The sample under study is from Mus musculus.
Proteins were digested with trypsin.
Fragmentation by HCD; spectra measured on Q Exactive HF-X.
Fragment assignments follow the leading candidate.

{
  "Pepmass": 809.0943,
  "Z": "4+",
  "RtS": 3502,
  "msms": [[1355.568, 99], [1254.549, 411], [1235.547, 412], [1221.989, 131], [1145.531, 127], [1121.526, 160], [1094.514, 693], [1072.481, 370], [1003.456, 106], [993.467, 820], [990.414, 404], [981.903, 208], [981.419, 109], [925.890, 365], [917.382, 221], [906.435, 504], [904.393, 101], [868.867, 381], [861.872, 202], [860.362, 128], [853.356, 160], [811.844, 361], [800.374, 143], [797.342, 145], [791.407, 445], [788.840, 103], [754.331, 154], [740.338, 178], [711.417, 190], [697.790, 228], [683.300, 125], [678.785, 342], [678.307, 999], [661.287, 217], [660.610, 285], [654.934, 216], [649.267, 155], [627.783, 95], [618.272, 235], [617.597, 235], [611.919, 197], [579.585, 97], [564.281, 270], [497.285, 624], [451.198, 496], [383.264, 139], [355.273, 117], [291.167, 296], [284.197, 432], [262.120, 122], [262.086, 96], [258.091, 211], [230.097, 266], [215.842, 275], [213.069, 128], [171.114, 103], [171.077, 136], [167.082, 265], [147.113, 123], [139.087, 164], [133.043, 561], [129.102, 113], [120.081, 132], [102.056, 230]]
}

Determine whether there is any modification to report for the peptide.
Yes. Present: carbamidomethylation on C1, carbamidomethylation on C12, carbamidomethylation on C18 and carbamidomethylation on C25.

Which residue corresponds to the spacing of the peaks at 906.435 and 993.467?
The residue mass of serine (S) is 87.032, which matches the gap of 87.032.

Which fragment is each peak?
y1 +K 147.113
y3 +GS 291.167
y4 +C(cam) 451.198
y5 +L 564.281
y7 +IN 791.407
y8 +D 906.435
y9 +S 993.467
y10 +T 1094.514
y11 +C(cam) 1254.549
y11(2+) 627.783
b2 +C(cam)P 258.091
b12(2+) 697.790
b13(2+) +I 754.331
b14(2+) +D 811.844
b15(2+) +N 868.867
b15(3+) 579.585
b16(2+) +N 925.890
b16(3+) 617.597
b17(2+) +E 990.414
b17(3+) 660.610
b21(2+) 1221.989
y1-H2O 129.102
y14-H2O(2+) 797.342
b15-NH3(2+) 860.362
b16-NH3(2+) 917.382
b17-NH3(2+) 981.903
a1 133.043
a2 230.097
internal C(cam)T 262.086
imm(E) 102.056
imm(F) 120.081

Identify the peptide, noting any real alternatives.
C(cam)PPGFTQHHTAC(cam)IDNNEC(cam)TSDINLC(cam)GSK, high, 99%

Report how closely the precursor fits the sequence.
The theoretical value, m/z 809.0930, yields a relative error of +1.6 ppm.